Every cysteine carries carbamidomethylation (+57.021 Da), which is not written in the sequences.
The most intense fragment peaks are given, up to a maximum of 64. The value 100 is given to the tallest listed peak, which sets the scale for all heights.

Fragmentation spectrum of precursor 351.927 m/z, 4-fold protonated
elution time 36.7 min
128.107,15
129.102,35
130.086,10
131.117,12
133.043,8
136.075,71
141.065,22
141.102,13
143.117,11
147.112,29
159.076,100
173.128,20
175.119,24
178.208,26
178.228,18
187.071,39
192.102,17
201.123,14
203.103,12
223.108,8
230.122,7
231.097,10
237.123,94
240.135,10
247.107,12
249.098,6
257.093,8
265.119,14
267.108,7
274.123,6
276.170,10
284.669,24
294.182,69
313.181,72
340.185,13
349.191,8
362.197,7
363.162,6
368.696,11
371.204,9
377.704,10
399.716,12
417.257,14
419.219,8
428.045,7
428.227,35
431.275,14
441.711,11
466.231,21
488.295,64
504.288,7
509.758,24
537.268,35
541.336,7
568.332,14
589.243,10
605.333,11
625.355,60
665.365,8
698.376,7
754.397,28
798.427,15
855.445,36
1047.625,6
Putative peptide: DAVTYTEHAK[+114.0429]R (0.99)
Formula: C59H93N19O21
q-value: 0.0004
Protein: Histone H4 (H4C1, P62805)
Location: 69-79
Species: Homo sapiens
Precursor neutral mass: 1403.679 Da
Order taken from the database: D1-A2, V3-T4
Explained peaks: imm. Y 136.075; a2 159.076; int. VT-CO 173.128; y1 175.119; b2 187.071; int. VT 201.123; int. TE-CO 203.103; int. TE 231.097; int. TY-CO 237.123; int. TY-H2O 247.107; int. EH-H2O 249.098; int. TY 265.119; int. EH 267.108; y4++ 313.181; y5-H2O++ 368.696; y5++ 377.704; y2 417.257; y6-H2O++ 419.219; y6++ 428.227; y3 488.295; y7++ 509.758; y4 625.355; y5 754.397; y6 855.445

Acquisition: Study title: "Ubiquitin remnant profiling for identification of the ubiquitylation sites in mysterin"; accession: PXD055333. Species sampled: Homo sapiens. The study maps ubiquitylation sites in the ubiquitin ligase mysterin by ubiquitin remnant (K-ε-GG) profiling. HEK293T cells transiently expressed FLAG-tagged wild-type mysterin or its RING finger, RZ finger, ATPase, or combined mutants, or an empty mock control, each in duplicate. Conditions of this sample: strain: HEK293T; material: cells; extract: K-ε-GG ubiquitin remnant peptide enrichment. Digestion: trypsin. The fragmentation method was HCD, and the measurements were made on Orbitrap Fusion Lumos.